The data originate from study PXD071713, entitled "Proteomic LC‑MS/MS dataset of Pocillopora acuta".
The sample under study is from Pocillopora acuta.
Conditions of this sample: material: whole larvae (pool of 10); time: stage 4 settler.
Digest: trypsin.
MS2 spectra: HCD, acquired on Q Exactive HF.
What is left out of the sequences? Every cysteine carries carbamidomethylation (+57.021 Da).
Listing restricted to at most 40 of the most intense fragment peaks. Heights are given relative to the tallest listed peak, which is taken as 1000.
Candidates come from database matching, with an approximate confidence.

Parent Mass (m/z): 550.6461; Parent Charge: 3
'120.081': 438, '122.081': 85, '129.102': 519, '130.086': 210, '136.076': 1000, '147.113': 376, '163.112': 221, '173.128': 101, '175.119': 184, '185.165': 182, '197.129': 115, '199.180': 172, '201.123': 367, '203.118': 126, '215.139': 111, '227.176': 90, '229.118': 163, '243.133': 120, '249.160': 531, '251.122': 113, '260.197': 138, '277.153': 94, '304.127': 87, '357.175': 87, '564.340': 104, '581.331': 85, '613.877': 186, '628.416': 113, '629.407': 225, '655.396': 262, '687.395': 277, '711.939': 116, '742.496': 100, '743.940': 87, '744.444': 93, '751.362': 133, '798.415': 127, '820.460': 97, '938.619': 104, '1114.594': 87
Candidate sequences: {"YLM[Oxidation]VLQLREDLLK": "high"}
Formula: C75H128N18O21S | Calculated monoisotopic mass: 1648.9222 Da | Bond coverage: 6 of 12 | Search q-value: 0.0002 | Observed mass: 1648.916 Da | Stretches of unproven order: L5-L11
Fragment annotation: 129.102 is y(1)-18, 130.086 is y(1)-17, 136.076 is imm(Y), 147.113 is y(1), 249.160 is a(2), 260.197 is y(2), 277.153 is b(2), 564.340 is y(9)^2, 613.877 is y(10)^2, 655.396 is y(11)-64^2, 687.395 is y(11)^2, 711.939 is y(12)-64^2, 743.940 is y(12)^2, 744.444 is y(12)^2 M+1